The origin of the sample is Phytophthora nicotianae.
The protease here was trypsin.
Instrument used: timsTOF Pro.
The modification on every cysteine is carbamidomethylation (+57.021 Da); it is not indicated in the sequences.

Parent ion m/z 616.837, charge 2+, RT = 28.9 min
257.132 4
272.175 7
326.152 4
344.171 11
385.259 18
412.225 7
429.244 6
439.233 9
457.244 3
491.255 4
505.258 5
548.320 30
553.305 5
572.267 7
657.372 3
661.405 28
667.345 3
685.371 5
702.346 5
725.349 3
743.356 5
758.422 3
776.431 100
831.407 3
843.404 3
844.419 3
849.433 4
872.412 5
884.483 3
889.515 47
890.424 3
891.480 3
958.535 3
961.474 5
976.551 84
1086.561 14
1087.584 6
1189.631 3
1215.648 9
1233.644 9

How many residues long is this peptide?
Residues: 11.

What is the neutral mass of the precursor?
1231.659 Da, i.e. (m/z − 1.00728) × 2.

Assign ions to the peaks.
272.18 → y2+
385.26 → y3+
548.32 → y4+
661.41 → y5+
776.43 → y6+
889.52 → y7+
976.55 → y8+
457.24 → b5+
572.27 → b6+
758.42 → y6-H2O+
958.54 → y8-H2O+
1087.58 → y9-NH3+
326.15 → b4-H2O+
439.23 → b5-H2O+
667.35 → b7-H2O+
429.24 → a5+

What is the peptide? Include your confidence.
AGQSIDIYIPR
P(correct): 99%

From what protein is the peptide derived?
40S ribosomal protein S21 (AM587_10011160, W2MP07), residues 5 to 15.

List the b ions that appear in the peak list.
b5 and b6.

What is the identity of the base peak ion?
Peak at m/z 776.431, assigned y6+: the last 6 residues (DIYIPR), charge 1+.